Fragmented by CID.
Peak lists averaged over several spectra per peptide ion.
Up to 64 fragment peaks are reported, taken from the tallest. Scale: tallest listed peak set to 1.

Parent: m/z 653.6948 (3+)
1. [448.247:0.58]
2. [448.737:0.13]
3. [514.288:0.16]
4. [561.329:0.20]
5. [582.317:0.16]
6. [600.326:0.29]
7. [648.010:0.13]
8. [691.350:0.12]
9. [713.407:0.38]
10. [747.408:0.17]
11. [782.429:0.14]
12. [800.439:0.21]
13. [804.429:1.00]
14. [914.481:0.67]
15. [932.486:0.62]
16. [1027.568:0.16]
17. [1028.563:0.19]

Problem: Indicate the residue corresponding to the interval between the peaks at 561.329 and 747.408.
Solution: The spacing of 186.079 matches tryptophan (W), whose residue mass is 186.079.

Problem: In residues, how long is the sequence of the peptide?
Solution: 18 residues in total.

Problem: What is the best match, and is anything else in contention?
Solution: KVSSPTISNIQGWLPGFK (99%)

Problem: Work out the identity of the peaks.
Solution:
y4	448.247
b9-18(2+)	448.737
b10(2+)	514.288
y5	561.329
b6-18	582.317
b6	600.326
precursor-17(3+)	648.010
b13-17(2+)	691.350
b7	713.407
y6	747.408
b8-18	782.429
b8	800.439
y7	804.429
b9	914.481
y8	932.486
b10	1027.568
b10 isotope	1028.563

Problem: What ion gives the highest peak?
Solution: The peak at m/z 804.429 belongs to y7, i.e. the last 7 residues (GWLPGFK), charge 1+.

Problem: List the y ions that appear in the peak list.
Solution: y4, y5, y6, y7 and y8.

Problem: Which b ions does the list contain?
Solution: b6, b7, b8, b9 and b10.

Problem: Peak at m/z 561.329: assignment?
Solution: For m/z 561.329, the assignment is y5: the last 5 residues (LPGFK), charge 1+.